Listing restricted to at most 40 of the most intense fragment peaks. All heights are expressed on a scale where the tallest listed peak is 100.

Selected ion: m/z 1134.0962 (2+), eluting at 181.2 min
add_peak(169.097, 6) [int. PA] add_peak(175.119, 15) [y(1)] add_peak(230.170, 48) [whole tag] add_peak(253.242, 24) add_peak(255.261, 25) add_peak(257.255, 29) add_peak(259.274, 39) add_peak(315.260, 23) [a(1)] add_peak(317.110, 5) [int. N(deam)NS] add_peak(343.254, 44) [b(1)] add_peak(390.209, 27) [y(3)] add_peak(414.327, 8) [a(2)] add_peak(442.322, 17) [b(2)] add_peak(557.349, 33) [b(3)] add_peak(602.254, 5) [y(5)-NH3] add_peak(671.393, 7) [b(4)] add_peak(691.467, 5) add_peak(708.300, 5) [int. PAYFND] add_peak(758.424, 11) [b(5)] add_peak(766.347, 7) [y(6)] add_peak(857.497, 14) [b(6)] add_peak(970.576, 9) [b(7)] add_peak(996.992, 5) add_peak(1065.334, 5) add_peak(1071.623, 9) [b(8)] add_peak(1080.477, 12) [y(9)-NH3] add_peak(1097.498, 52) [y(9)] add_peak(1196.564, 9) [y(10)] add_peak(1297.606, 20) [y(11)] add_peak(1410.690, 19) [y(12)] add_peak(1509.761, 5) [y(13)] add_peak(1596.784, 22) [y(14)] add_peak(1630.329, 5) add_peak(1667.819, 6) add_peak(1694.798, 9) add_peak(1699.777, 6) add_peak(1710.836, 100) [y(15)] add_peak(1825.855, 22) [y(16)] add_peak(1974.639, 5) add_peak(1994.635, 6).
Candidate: (tmt)-LVN(deam)NSVITVPAYFNDSQR
Chance of being right: 0.95
Not ruled out: none in contention
Cleavages seen: 12 of 17
Measured neutral mass: 2266.178 Da
Residues the ladder does not order: P10-Y12, F13-D15, S16-Q17

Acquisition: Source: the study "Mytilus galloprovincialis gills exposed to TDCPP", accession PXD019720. The specimen is from Mytilus galloprovincialis. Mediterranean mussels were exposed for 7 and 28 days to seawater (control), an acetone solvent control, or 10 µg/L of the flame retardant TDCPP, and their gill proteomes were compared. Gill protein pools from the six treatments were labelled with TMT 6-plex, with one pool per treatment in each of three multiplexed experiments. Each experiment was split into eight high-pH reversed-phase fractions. Experimental condition: run type: fraction series; material: gills; mixed conditions: control, solvent control (acetone) and TDCPP 10 µg/L at 7 and 28 days; extract: high pH reversed-phase peptide fraction; fraction: fraction 5. Enzyme: trypsin. The measurements were made on LTQ Orbitrap Elite.